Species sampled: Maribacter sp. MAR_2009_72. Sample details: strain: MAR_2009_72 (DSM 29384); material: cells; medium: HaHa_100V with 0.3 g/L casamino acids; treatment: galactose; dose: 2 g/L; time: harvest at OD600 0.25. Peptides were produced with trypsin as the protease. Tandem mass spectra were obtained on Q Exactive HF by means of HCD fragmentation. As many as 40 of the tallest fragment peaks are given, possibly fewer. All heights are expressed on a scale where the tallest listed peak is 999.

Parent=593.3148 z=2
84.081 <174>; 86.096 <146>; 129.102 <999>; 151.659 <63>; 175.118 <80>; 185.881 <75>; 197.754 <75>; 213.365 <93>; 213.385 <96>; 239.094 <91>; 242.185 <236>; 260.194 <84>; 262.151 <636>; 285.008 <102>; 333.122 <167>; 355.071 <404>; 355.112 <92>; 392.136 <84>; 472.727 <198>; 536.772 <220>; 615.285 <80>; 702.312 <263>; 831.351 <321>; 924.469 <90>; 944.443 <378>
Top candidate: IKIESHTDSR
Conf.: firm
PTMs: none; Calculated monoisotopic mass: 1184.6149 Da; Intensity explained: 54%; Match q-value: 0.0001; Residues whose order the peaks leave open: H6-D8
Peak labels: immonium K-NH3 at 84.081, immonium L/I at 86.096, y1 at 175.118, b2 at 242.185, y2 at 262.151, y8++ at 472.727, y9++ at 536.772, y5 at 615.285, y6 at 702.312, y7 at 831.351, b8 at 924.469, y8 at 944.443